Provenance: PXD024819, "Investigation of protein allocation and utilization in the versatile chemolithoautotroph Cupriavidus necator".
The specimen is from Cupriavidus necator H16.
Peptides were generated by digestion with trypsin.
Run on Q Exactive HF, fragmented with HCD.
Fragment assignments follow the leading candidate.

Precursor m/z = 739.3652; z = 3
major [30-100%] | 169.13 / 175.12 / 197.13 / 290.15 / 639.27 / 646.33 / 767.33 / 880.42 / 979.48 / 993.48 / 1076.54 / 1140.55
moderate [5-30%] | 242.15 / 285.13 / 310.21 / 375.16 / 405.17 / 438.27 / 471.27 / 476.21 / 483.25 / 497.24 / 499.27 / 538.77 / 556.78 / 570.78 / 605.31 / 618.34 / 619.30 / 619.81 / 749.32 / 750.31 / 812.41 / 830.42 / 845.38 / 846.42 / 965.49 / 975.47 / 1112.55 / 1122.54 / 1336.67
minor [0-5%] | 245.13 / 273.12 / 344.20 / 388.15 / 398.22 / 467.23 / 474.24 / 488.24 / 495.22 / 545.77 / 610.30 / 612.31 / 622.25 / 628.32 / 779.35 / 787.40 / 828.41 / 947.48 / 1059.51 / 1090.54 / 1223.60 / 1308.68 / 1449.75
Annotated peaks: int. PV-CO 169.13, y1 175.12, int. PV 197.13, int. LQ 242.15, int. FP 245.13, y2-NH3 273.12, int. HF 285.13, y2 290.15, int. PVL 310.21, b3-H2O 344.20, y6-H2O^2 375.16, y3-NH3 388.15, int. LHF 398.22, y3 405.17, int. PVLQ 438.27, a4 471.27, y4 476.21, b8-H2O^2 488.24, int. FPSY 495.22, b8^2 497.24, b4 499.27, y9^2 538.77, b9^2 570.78, b10-H2O^2 610.30, y10^2 612.31, a5 618.34, y5-NH3 622.25, b5-H2O 628.32, y5 639.27, b5 646.33, y6-H2O 749.32, y6-NH3 750.31, y6 767.33, b7-H2O 812.41, b7 830.42, y7 880.42, a8 965.49, b8-H2O 975.47, y8 979.48, b8 993.48, y9-NH3 1059.51, y9 1076.54, a9 1112.55, b9-H2O 1122.54, b9 1140.55, y10 1223.60, a11 1308.68, b11 1336.67, b12 1449.75
ID: FTLHFPSYFPVLQYADDR (prob. 99%)
Monoisotopic mass: 2215.0738 Da
Precursor mass error: -0.0 ppm
Explained intensity: 93%
Bonds covered: 13 of 17
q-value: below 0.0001
Species: Cupriavidus necator
Observed mass: 2215.074 Da